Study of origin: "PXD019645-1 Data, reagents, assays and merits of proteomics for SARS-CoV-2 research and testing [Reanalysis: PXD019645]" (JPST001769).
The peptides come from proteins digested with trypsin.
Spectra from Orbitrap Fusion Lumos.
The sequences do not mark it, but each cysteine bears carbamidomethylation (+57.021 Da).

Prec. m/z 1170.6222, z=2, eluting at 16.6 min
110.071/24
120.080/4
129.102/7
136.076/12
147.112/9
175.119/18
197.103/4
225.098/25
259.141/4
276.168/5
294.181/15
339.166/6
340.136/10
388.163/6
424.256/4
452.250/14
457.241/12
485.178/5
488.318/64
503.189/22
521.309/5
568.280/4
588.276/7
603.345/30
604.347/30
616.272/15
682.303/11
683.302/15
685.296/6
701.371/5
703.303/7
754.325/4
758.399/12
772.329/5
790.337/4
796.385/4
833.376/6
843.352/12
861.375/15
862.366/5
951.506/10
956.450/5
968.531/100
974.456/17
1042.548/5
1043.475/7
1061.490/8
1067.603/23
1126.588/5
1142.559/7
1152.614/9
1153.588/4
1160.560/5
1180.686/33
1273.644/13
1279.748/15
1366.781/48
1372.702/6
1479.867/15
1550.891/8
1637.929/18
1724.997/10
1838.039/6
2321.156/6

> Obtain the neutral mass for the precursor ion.
The expression (m/z − 1.00728) × 2 evaluates to 2339.230 Da.

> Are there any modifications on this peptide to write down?
No, none.

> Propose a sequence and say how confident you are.
  HSYDLSSAISVLVPLGGPVLCR, probability 99%

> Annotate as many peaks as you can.
110.071: immonium H
136.076: immonium Y
175.119: y1
197.103: a2
225.098: b2
388.163: b3
485.178: b4-H2O
503.189: b4
521.309: int. PLGGPV
588.276: a5
616.272: b5
685.296: b6-H2O
701.371: y6
703.303: b6
758.399: y7
772.329: b7-H2O
790.337: b7
833.376: a8
843.352: b8-H2O
861.375: b8
951.506: y9-NH3
956.450: b9-H2O
968.531: y9
974.456: b9
1043.475: b10-H2O
1061.490: b10
1067.603: y10
1142.559: b11-H2O
1160.560: b11
1180.686: y11
1273.644: b12
1279.748: y12
1366.781: y13
1372.702: b13
1479.867: y14
1550.891: y15
1637.929: y16
1724.997: y17
1838.039: y18